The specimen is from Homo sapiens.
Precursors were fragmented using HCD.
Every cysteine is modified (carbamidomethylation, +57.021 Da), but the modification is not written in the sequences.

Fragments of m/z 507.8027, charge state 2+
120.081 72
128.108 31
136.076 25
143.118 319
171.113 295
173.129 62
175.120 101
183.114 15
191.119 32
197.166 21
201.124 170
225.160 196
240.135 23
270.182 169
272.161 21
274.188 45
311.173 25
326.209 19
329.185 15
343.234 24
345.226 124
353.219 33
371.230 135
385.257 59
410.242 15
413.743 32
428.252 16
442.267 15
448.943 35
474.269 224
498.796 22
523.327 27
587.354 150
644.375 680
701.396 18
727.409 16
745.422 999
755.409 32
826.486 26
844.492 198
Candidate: GLVTGLEAVR
Estimated probability: 99%
Modified residues: none
Error: +3.8 ppm
Cleavages seen: 8 of 9
Protein match: Fibroblast growth factor 19 (FGF19, O95750)
Location: 201-210
Taxon: Homo sapiens
Order taken from the database: G1-L2
Identified fragments:
143.118  a2
171.113  b2
173.129  internal-VT-28
175.120  y1
183.114  internal-VT-18
201.124  internal-VT
270.182  b3
272.161  internal-TGL
274.188  y2
343.234  a4
345.226  y3
353.219  b4-18
371.230  b4
410.242  b5-18
413.743  y8-18^2
428.252  b5
474.269  y4
498.796  precursor-18^2
523.327  b6-18
587.354  y5
644.375  y6
727.409  y7-18
745.422  y7
826.486  y8-18
844.492  y8